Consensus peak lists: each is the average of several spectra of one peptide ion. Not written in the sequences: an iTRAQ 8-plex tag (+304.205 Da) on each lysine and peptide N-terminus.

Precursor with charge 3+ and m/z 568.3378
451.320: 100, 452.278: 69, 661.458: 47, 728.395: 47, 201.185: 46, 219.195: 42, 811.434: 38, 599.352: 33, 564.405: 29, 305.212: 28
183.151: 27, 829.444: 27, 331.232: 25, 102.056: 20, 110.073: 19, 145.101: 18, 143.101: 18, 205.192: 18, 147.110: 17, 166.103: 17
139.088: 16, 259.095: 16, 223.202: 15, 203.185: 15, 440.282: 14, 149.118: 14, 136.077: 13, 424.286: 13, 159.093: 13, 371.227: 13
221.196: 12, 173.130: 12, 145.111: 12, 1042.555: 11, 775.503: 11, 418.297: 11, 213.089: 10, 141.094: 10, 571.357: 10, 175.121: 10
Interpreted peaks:
ion	m/z
y1 +K	451.320
y2 +L	564.405
y3 +P	661.458
y3²⁺	331.232
y4 +N	775.503
b2 +FF	599.352
b3 +E	728.395
b4 +T	829.444
b6 +VN	1042.555
b4-H2O	811.434
a1	424.286
a2	571.357
imm E	102.056
whole tag	305.212
ID: FFETVNPLK (0.99)
PTMs: only the fixed ones
Calculated monoisotopic mass: 1701.9915 Da
Share of listed intensity explained: 47%
Backbone bonds with an ion: 7 of 8
Protein's organism: Escherichia coli

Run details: The biological source of the sample is Escherichia coli. Fragmentation mode: HCD.